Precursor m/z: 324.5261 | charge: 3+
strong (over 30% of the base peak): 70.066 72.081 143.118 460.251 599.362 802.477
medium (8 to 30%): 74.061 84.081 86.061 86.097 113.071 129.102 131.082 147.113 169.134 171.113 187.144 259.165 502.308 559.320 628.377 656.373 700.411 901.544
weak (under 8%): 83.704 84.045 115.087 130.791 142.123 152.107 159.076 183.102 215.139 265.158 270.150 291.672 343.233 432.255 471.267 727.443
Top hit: GTLTPARQK
Confidence: 99%
Lower-ranked matches: nothing close
Theoretical neutral mass: 970.5560 Da | Share of listed intensity explained: 45% | Cleavages seen: 5 of 8 | Source protein: Phosphomannomutase 1 (PMM1, Q92871) | Protein positions: 22-30 | Observed mass: 970.556 Da | Order taken from the database: G1-T2, A6-Q8
Assigned peaks: 147.113 y1, 74.061 y1 2+, 502.308 y4, 599.362 y5, 700.411 y6, 159.076 b2, 129.102 y1-H2O, 291.672 y5-NH3 2+, 131.082 a2, 70.066 Imm-P, 84.045 Imm-Q-NH3, 84.081 Imm-K-NH3, 86.097 Imm-L/I

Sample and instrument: Material from Homo sapiens was analysed. Sample conditions: material: ovarian tumor tissue; clinical group: high-grade serous ovarian carcinoma; extract: MHC class I immunoprecipitated peptides (W6/32). Take into account that no protease digestion was applied to these peptides. These spectra were measured on Q Exactive HF.